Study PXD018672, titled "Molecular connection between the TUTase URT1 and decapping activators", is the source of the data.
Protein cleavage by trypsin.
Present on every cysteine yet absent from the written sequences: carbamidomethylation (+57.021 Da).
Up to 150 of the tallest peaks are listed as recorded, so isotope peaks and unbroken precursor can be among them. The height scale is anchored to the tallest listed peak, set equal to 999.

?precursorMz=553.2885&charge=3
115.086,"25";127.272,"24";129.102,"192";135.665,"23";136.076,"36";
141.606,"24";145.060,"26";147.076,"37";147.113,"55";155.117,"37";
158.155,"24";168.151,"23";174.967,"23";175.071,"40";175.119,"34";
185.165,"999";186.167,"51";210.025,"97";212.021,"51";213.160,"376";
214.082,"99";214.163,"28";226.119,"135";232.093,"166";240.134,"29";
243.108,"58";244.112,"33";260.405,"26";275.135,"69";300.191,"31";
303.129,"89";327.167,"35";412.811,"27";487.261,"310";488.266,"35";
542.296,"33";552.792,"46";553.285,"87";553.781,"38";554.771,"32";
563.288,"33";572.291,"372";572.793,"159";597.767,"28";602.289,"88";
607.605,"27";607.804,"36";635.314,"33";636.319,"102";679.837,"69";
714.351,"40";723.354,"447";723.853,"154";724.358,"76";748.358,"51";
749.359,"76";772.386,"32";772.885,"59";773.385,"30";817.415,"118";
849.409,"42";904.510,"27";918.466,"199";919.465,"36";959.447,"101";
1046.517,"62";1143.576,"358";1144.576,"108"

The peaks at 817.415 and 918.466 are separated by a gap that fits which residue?
A difference of 101.051 is observed; it matches threonine (T), residue mass 101.048.

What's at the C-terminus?
Arginine, i.e. R.

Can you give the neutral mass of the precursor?
Mass (neutral) 1656.844 Da, computed as (m/z − 1.00728) × 3.

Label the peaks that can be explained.
185.165: a2; 723.354: y15++; 213.160: b2; 572.291: y11++; 1143.576: y11; 487.261: y5; 918.466: y9; 232.093: internal-SSG; 572.793: y11++ isotope; 723.853: y15++ isotope; 226.119: internal-PQ; 817.415: y8; 1144.576: y11 isotope; 636.319: y13++; 214.082: internal-SSG-H2O; 303.129: internal-SSGA; 602.289: y6; 553.285: precursor+++; 724.358: y15++ 2nd isotope; 679.837: y14++; 1046.517: y10; 772.885: y16++; 186.167: a2 isotope; 714.351: y15-H2O++; 175.071: internal-SS; 147.076: internal-SS-CO; 607.804: y12++; 919.465: y9 isotope; 327.167: internal-PQT; 488.266: y5 isotope; 175.119: y1; 563.288: y11-H2O++; 542.296: internal-PQTSK; 300.191: b3; 773.385: y16++ isotope; 214.163: b2 isotope; 145.060: internal-SG

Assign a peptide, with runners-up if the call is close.
IVSSGAPQTSKDGPTGR (0.99)

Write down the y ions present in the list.
y1, y5, y6, y8, y9, y10, y11, y12, y13, y14, y15 and y16.